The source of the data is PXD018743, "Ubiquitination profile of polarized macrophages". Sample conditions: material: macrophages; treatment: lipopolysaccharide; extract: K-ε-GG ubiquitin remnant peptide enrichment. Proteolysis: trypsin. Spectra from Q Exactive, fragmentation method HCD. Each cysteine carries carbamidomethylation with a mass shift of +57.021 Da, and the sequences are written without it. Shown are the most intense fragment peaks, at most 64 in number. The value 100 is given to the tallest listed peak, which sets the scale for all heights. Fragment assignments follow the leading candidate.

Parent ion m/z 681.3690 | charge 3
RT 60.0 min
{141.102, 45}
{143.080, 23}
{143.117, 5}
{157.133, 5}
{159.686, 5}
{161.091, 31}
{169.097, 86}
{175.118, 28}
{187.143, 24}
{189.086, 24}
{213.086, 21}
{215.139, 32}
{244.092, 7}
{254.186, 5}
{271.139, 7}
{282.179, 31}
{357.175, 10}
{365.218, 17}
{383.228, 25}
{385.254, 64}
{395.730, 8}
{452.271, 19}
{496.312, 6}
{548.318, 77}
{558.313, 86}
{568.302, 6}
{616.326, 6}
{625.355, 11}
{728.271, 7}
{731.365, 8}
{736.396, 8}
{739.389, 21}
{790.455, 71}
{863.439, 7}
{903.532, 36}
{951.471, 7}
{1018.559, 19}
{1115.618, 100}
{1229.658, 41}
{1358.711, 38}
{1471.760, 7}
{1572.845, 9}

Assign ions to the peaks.
y1 (175.118) | y3 (385.254) | y4 (548.318) | y5 (790.455) | y5++ (395.730) | y6 (903.532) | y6++ (452.271) | y7 (1018.559) | y8 (1115.618) | y8++ (558.313) | y9 (1229.658) | y10 (1358.711) | y11++ (736.396) | y12 (1572.845) | b2 (189.086) | b4 (357.175) | a2 (161.091) | PA-CO internal (141.102) | PA internal (169.097) | IT-CO internal (187.143) | PD internal (213.086) | IT internal (215.139) | EN internal (244.092) | PAI internal (282.179) | TPAI internal (383.228) | PAITL internal (496.312) | PAITLE internal (625.355) | PDIK[+114.0429]Y internal (731.365)

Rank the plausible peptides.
{"STPAITLENPDIK[+114.0429]YPLR": 0.99}

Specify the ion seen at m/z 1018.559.
m/z: 1018.559 | Ion: y7 | Description: the last 7 residues (DIKYPLR), charge 1+

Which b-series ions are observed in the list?
b2 and b4.

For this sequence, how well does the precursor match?
With a calculated m/z of 681.3687, the error comes to +0.4 ppm.

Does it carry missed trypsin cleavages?
No.